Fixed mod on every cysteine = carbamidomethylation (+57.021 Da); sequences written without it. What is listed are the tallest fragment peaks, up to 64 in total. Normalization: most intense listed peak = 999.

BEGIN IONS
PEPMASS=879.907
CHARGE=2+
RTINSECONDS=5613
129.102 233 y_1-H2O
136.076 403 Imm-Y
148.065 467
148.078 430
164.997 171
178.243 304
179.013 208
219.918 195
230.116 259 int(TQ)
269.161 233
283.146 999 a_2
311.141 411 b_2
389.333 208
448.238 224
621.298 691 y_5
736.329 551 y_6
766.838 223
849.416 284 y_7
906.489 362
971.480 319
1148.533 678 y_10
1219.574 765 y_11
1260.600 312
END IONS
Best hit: YFTQAGNQLDSNSWK
Confidence in the match: strong, 90%
Other contenders: nothing close
Formula: C78H111N21O26 | Bond coverage: 6 of 14 | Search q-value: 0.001 | Protein match: Xaa-Pro aminopeptidase app-1 (app-1, O44750) | Observed mass: 1757.799 Da

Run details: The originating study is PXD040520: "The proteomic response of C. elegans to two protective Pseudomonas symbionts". Species: Caenorhabditis elegans. Sample conditions: material: whole body; genotype: wild type; treatment: Escherichia coli OP50 (control); time: 12 h post L4 (young adult); medium: peptone-free medium plates. Digestion was done with trypsin. The instrument in this experiment was Orbitrap Fusion Lumos; ions were fragmented by HCD.